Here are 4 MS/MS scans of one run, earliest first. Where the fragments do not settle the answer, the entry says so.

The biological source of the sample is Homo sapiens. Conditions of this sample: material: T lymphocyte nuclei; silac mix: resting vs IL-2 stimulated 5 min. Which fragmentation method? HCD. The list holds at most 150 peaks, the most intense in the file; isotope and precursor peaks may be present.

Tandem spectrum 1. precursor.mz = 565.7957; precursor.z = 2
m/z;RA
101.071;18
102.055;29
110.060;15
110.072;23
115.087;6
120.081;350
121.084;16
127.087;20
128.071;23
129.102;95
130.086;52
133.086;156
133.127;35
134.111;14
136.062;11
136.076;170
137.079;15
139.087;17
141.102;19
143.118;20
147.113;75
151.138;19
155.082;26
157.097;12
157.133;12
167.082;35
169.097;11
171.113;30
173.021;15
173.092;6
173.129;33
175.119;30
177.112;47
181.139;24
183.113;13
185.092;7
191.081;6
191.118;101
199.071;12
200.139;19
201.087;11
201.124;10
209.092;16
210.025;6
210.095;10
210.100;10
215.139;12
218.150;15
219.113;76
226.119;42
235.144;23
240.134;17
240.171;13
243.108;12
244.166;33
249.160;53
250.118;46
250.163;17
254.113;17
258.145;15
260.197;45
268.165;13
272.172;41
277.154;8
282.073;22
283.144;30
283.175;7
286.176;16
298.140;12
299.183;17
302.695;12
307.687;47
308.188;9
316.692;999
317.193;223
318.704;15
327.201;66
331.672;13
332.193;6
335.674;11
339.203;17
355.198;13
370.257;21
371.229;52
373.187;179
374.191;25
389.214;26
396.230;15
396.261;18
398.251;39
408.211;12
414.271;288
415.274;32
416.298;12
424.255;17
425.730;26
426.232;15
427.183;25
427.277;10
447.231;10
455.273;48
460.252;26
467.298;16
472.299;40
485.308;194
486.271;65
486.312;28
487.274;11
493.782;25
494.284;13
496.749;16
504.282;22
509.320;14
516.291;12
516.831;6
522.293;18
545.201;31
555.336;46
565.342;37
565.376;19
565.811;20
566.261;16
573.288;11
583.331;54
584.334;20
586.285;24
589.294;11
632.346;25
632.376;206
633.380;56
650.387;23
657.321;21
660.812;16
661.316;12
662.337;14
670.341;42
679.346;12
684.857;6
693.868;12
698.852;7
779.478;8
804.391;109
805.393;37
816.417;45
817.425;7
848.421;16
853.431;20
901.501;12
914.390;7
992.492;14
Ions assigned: y5(2+) (316.692); y5(2+) 13C (317.193); y5 (632.376); imm(Y) (136.076); y1-H2O (129.102); y1 (147.113); y4-H2O (486.271); y5 13C (633.380); y1-NH3 (130.086); b4(2+) (250.118); y2 (244.166); y4 (504.282); imm(Q) (101.071); a2 (299.183); imm(Y) 13C (137.079); y4-H2O 13C (487.274); internal GKP (283.175)
Top hit: [Acetyl]-RQDGKPYPK
How sure: 35%
Competing matches: something unlisted (prob. 65%)

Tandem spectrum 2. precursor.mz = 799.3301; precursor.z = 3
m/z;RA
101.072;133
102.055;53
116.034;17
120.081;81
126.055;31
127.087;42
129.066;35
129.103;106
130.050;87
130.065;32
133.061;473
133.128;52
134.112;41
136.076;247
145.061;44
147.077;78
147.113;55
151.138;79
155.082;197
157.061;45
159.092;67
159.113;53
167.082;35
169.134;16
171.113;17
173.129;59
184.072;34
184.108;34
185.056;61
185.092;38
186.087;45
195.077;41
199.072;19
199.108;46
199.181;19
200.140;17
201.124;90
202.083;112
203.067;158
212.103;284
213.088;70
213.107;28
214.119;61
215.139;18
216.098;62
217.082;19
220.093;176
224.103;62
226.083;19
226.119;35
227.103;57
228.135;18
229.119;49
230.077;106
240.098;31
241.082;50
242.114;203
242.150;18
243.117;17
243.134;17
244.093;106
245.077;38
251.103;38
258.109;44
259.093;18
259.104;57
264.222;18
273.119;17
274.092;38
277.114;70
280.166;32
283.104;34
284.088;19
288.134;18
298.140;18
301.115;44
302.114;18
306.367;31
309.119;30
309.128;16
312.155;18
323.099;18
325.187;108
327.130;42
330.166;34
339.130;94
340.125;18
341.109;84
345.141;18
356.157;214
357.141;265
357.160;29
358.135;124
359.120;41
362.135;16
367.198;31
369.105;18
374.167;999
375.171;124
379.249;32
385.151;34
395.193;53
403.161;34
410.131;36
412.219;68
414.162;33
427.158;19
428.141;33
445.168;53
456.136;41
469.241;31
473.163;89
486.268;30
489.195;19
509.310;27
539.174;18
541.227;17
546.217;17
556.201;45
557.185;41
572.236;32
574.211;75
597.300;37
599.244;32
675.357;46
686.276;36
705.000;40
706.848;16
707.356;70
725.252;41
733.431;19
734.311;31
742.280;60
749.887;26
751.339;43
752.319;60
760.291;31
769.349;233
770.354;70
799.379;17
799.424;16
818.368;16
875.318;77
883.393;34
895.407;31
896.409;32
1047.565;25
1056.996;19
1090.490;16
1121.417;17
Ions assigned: y4 (374.167); y1 (133.061); internal NP (212.103); y4-NH3 (357.141); imm(Y) (136.076); y4-H2O (356.157); internal PGS (242.114); internal PG (155.082); y2 (220.093); y2-NH3 (203.067); imm(Q) (101.072); b3 (358.135); y4 13C (375.171); a2 (202.083); internal PNL (325.187); internal DQ (244.093); b2 (230.077); internal LS (201.124); b4 (473.163); b3-NH3 (341.109); b7 (875.318); b5 (574.211); y3 (277.114); internal DP (213.088); internal PNLS (412.219); imm(W) (159.092); internal PGS-H2O (224.103); internal TN (216.098); b6-H2O (742.280); internal LS-CO (173.129); y3-H2O (259.104); a4 (445.168); b5-H2O (556.201); internal GQ (186.087); internal SG (145.061); internal QGD (301.115); internal GDPG (327.130); internal PG-CO (127.087); b4-NH3 (456.136); b5-NH3 (557.185); internal DQD (359.120); internal DP-CO (185.092); internal PNLSGQ (597.300); internal NP-CO (184.108); internal DTW (403.161); internal DTW-H2O (385.151); internal PNLSG (469.241); b6 (760.291); y4-H2O 13C (357.160); internal NP 13C (213.107); internal DT (217.082); y5 (489.195); internal DT-H2O (199.072); internal QDT (345.141); internal NL (228.135); internal WD (302.114); b3-H2O (340.125); internal TW (288.134); internal PGS 13C (243.117); internal SGQ (273.119); y6 (546.217); b9-H2O (1121.417); y1-NH3 (116.034); internal NL-CO (200.140)
Top hit: NDQDTWDYTNPNLSGQGDPGSN picked at isotope +1
How sure: 90%
Elemental formula: C98H139N29O42

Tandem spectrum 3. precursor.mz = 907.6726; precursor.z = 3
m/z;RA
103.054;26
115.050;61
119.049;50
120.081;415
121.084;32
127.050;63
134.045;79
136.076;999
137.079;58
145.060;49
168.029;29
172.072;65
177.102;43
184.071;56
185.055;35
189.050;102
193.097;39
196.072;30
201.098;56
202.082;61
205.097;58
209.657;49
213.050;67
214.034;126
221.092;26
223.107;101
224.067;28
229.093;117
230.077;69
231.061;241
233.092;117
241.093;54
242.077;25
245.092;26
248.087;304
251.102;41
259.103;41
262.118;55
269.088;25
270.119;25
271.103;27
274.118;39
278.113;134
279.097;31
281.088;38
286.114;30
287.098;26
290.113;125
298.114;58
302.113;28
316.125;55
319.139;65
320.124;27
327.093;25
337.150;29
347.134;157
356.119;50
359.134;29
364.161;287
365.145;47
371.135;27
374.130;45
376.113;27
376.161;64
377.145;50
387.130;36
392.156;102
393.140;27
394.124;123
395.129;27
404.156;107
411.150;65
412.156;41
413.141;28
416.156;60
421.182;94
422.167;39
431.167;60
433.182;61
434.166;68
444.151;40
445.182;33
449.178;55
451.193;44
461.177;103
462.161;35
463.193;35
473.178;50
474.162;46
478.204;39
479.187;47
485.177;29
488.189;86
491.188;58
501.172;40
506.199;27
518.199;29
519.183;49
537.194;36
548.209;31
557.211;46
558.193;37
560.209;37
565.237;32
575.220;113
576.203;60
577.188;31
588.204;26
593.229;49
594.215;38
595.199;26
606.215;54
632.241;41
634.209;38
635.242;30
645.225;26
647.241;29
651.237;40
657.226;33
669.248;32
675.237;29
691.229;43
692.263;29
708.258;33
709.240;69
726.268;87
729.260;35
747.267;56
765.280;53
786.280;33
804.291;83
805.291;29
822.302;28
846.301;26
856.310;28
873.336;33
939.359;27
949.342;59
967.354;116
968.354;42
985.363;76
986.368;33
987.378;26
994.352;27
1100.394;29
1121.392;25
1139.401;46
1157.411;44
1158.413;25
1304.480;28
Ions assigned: imm(Y) (136.076); imm(F) (120.081); y2 (248.087); a5 (364.161); y2-NH3 (231.061); internal SYN-H2O (347.134); internal YN (278.113); y3-NH3 (394.124); internal SY-H2O (233.092); b4 (229.093); b12-H2O (967.354); b8-H2O (575.220); b5 (392.156); internal SY-CO (223.107); a6 (421.182); y8 (726.268); b7-H2O (488.189); b11-H2O (804.291); y1 (134.045); b12 (985.363); y2-H2O (230.077); y8-NH3 (709.240); internal FGND (434.166); y3 (411.150); internal FGN (319.139); b3 (172.072); internal GFGN (376.161); internal GS-H2O (127.050); internal SN (202.082); b2 (115.050); b6-H2O (431.167); internal GF (205.097); imm(Y) 13C (137.079); a4 (201.098); b10-H2O (747.267); internal SN-H2O (184.071); b6 (449.178); internal NF (262.118); internal GSN-H2O (241.093); b10 (765.280); internal N[Deamidated]GFG (377.145); internal GS (145.060); b8 (593.229); internal SYN (365.145); b14-H2O (1139.401); internal NDGS (374.130); b14 (1157.411); internal GF-CO (177.102); b12-H2O 13C (968.354); internal GSN (259.103); b9-H2O (632.241); internal SY (251.102); y7-H2O (651.237); internal GY-CO (193.097); a7 (478.204); internal GSYN (422.167); y6-H2O (594.215); y5-H2O (537.194); y9 (873.336); b12 13C (986.368); y8-H2O (708.258); imm(F) 13C (121.084); a8 (565.237); y7 (669.248); internal YN[Deamidated] (279.097); b11-H2O 13C (805.291); b13 (1100.394); b11 (822.302); b15 (1304.480); y9-NH3 (856.310); b7 (506.199); internal N[Deamidated]GF (320.124); y3-H2O (393.140); y3-NH3 13C (395.129); internal GY (221.092); y6-NH3 (595.199); internal GND (287.098); b12 13C2 (987.378); b14 13C (1158.413)
Top hit: GGGGYGGSGDGYN[Deamidated]GFGNDGSNFGGGGSYND
How sure: 90%
Elemental formula: C112H145N33O48

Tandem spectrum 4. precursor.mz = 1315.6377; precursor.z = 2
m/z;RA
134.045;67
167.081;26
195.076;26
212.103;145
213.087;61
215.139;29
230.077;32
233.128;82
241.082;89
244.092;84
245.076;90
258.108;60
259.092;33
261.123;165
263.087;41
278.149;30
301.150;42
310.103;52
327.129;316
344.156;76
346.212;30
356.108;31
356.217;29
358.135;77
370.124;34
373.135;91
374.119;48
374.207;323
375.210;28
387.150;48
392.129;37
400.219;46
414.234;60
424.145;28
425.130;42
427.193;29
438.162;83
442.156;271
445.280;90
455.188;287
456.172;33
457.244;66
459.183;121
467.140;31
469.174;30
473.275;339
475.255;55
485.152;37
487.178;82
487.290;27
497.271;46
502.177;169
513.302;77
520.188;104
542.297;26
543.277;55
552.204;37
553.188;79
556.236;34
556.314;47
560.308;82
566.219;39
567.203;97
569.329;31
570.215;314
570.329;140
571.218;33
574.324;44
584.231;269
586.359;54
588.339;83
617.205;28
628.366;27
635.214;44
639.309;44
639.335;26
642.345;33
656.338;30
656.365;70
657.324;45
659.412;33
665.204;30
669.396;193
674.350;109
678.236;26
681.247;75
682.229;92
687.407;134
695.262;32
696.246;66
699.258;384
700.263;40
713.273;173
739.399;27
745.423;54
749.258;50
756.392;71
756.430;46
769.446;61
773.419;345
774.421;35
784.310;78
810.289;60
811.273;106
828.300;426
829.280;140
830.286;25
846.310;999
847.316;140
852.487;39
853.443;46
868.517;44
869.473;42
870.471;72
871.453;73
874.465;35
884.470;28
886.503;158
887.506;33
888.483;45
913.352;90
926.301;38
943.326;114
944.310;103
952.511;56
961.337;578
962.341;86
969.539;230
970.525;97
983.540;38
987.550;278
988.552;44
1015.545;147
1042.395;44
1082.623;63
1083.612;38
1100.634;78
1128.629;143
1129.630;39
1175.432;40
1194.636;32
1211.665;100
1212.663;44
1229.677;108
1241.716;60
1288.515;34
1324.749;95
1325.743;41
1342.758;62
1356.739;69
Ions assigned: y7 (846.310); y8 (961.337); y7-H2O (828.300); internal PYLV (473.275); internal LPY (374.207); internal DPN (327.129); internal PNDQ (455.188); b9 (987.550); internal DPND (442.156); internal PNDQE (584.231); b9-H2O (969.539); b6-H2O (669.396); internal PNDQEE (713.273); y4-H2O (502.177); internal PY (261.123); internal PN (212.103); b5-H2O (570.329); y7 13C (847.316); y7-NH3 (829.280); b6 (687.407); y8-H2O (943.326); internal PYLVSN (674.350); b11 (1229.677); y4 (520.188); y8-NH3 (944.310); b11-H2O (1211.665); b9-NH3 (970.525); b12-H2O (1324.749); internal DQE (373.135); y2-H2O (245.076); internal EE-H2O (241.082); y8 13C (962.341); internal DQ (244.092); b5 (588.339); internal NDQE (487.178); internal PYLVS (560.308); internal PY-CO (233.128); b10 (1100.634); internal NDQ (358.135); b8-NH3 (871.453); b8-H2O (870.471); y1 (134.045); b4-H2O (457.244); b10-H2O (1082.623); b12 (1342.758); internal DP (213.087); internal QE (258.108); internal LVSN (414.234); b4 (475.255); y6 (749.258); y3-H2O (374.119); internal QEE (387.150); internal VSNV (400.219); b7-H2O (756.430); b8 (888.483); b9 13C (988.552); y5 (635.214); b11-H2O 13C (1212.663); y9-H2O (1042.395); internal VSN (301.150); b12-H2O 13C (1325.743); y2 (263.087); y10 (1175.432); b10-NH3 (1083.612); y3 (392.129); y11 (1288.515); a6 (659.412); internal EE (259.092); internal ND (230.077); b2 (215.139); internal IEL (356.217); internal LPY 13C (375.210); y5-H2O (617.205); internal LPYL (487.290); y7-NH3 13C (830.286)
Top hit: TLPYLVSNVIELLDVDPNDQEED
How sure: 99%
Elemental formula: C115H180N26O44